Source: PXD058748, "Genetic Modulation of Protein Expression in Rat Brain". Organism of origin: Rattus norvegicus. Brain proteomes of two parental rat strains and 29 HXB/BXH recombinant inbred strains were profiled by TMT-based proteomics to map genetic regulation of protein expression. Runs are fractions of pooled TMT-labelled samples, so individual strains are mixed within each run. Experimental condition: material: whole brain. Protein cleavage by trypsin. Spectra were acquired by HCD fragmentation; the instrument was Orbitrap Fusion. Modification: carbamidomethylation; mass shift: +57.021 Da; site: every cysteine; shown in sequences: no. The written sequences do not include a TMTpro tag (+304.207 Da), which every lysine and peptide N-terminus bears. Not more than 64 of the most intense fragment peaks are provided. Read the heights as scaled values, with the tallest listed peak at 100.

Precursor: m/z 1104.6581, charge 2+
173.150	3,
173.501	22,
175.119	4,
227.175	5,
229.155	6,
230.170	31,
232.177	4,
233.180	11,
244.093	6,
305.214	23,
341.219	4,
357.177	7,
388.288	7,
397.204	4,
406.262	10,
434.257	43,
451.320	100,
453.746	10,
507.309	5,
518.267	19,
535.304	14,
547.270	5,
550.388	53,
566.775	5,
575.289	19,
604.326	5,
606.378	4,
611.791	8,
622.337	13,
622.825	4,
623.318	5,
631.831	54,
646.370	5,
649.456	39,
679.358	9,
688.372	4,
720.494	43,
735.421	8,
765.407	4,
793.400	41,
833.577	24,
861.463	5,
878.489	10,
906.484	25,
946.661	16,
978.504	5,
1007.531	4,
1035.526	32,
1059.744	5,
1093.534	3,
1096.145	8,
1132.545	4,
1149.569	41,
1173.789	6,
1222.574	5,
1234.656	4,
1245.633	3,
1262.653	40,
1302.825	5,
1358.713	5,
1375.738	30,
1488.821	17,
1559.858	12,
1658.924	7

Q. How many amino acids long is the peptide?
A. 15 residues in total.

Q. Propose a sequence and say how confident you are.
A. ETSGNLENLLLAVVK, very strong

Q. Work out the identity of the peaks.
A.
227.18,internal-LL
244.09,internal-EN
305.21,whole tag
341.22,internal-NLL
357.18,internal-NLE
406.26,a1
434.26,b1
451.32,y1
507.31,a2
535.30,b2
550.39,y2
604.33,b3-H2O
622.34,b3
649.46,y3
679.36,b4
720.49,y4
765.41,a5
793.40,b5
833.58,y5
878.49,a6
906.48,b6
946.66,y6
1007.53,a7
1035.53,b7
1059.74,y7
1096.15,parent-NH3^2
1132.55,b8-NH3
1149.57,b8
1173.79,y8
1234.66,a9
1245.63,b9-NH3
1262.65,b9
1302.83,y9
1358.71,b10-NH3
1375.74,b10
1488.82,b11
1559.86,b12
1658.92,b13

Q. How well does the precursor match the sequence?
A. The mass error is -0.3 ppm, as the calculated m/z is 1104.6584.

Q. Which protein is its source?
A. Annexin A5 (Anxa5, P14668), residues 226 to 240.

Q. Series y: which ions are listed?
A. y1, y2, y3, y4, y5, y6, y7, y8 and y9.

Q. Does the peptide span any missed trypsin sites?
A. Missed sites: 0.